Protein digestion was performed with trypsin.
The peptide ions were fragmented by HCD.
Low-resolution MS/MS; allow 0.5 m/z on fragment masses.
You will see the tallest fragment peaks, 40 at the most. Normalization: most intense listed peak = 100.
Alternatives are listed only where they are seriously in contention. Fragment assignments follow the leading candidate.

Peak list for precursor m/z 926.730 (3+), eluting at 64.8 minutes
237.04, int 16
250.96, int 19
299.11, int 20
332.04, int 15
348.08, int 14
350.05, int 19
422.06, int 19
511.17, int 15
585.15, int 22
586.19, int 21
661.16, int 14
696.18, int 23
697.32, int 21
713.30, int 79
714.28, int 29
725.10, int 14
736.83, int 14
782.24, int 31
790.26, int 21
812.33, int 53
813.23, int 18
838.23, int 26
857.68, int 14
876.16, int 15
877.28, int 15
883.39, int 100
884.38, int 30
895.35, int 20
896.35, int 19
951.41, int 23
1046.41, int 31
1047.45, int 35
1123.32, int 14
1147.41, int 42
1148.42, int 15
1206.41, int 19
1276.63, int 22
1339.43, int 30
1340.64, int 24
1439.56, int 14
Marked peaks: [(422.06, "y3"), (585.15, "y4"), (713.30, "y5"), (812.33, "y6"), (883.39, "y7"), (1046.41, "y8"), (1147.41, "y9"), (1276.63, "y10"), (1439.56, "y11"), (299.11, "b5 2+"), (782.24, "b6"), (895.35, "b7"), (1123.32, "b9"), (1339.43, "b11"), (696.18, "y5-NH3"), (1206.41, "b10-H2O"), (661.16, "b11-H2O 2+"), (714.28, "y5 isotope"), (813.23, "y6 isotope"), (884.38, "y7 isotope"), (1148.42, "y9 isotope")]
Call: GNDDH(+57.02)WIIDTDYETYAVQYSC(+57.02)R, speculative, 30%; GNDDHWIID(+57.02)TDYETYAVQYSC(+57.02)R, speculative, 10%; (+57.02)-GNDDHWIIDTDYETYAVQYSC(+57.02)R, speculative, 10%; GND(+57.02)DHWIIDTDYETYAVQYSC(+57.02)R, speculative, 10%
Same sequence; the site is what is uncertain.